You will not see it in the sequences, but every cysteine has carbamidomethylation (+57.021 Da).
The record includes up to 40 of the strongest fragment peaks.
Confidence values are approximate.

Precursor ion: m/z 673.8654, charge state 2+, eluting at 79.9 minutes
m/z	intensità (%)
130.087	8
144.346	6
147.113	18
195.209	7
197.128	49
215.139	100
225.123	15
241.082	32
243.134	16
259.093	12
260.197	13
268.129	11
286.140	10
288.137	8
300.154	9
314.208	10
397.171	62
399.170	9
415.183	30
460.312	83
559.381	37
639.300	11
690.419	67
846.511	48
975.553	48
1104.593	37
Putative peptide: ELEEK(fo)MVSLLK
ID confidence: highly likely, 90%
Mods: formylation on K5
Error: -0.0 ppm
Cleavages seen: 8 of 10
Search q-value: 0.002
Order not shown by the fragments: E1-L2, S8-L9
Annotation: y1 = 147.113; y2 = 260.197; y4 = 460.312; y5 = 559.381; y6 = 690.419; y7 = 846.511; y8 = 975.553; y9 = 1104.593; b2 = 243.134; y1-NH3 = 130.087; b2-H2O = 225.123; b5-H2O = 639.300; a2 = 215.139; internal EE-H2O = 241.082; internal EE = 259.093; internal EK(fo)-H2O = 268.129; internal EK(fo) = 286.140; internal K(fo)M = 288.137; internal SLL = 314.208; internal EEK(fo)-H2O = 397.171; internal EEK(fo) = 415.183

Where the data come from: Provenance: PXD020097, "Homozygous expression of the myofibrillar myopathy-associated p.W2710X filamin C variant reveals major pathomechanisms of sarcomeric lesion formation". Species of origin: Mus musculus. Conditions of this sample: material: soleus muscle fiber sarcoplasm, laser-microdissected; extract: tryptic digest. Proteins were digested with trypsin. Analysis was carried out on Q Exactive.